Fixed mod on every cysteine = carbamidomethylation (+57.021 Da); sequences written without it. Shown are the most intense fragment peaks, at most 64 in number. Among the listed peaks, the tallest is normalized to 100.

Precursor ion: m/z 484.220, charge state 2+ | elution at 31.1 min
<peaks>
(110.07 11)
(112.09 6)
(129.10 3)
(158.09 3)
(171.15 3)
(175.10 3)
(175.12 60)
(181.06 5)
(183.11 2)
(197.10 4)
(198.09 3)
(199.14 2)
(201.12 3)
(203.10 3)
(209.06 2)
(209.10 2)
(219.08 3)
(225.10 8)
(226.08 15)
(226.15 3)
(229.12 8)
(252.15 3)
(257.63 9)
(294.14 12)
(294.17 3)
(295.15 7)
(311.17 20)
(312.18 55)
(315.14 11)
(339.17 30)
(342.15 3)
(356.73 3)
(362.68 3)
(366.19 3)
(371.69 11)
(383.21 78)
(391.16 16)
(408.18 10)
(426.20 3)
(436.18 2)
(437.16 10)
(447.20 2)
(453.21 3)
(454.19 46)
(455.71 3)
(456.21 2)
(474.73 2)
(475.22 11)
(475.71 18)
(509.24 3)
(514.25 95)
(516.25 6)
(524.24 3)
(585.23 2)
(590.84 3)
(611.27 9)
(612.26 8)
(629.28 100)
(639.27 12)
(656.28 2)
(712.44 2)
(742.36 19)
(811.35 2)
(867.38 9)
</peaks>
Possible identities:
1) (pyro)-QNLDMAHR [very likely, 90%]
Chemical formula: C39H62N14O13S | Source protein: Putative RNA-binding protein 15B (RBM15B, Q8NDT2) | Position in protein: 385-392 | Protein's organism: Homo sapiens | Observed mass: 966.425 Da
Interpreted peaks:
175.12: y1
312.18: y2
383.21: y3
514.25: y4
257.63: y4++
629.28: y5
315.14: y5++
742.36: y6
371.69: y6++
226.08: b2
339.17: b3
454.19: b4
585.23: b5
158.09: y1-NH3
295.15: y2-NH3
366.19: y3-NH3
611.27: y5-H2O
612.26: y5-NH3
362.68: y6-H2O++
209.06: b2-NH3
436.18: b4-H2O
437.16: b4-NH3
198.09: a2
311.17: a3
426.20: a4
475.22: precursor-H2O++
475.71: precursor-NH3++
201.12: internal-LD-CO
209.10: internal-AH
229.12: internal-LD
110.07: imm H
112.09: imm R-NH3

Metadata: Sample species: Homo sapiens. The spectra were recorded with HCD fragmentation.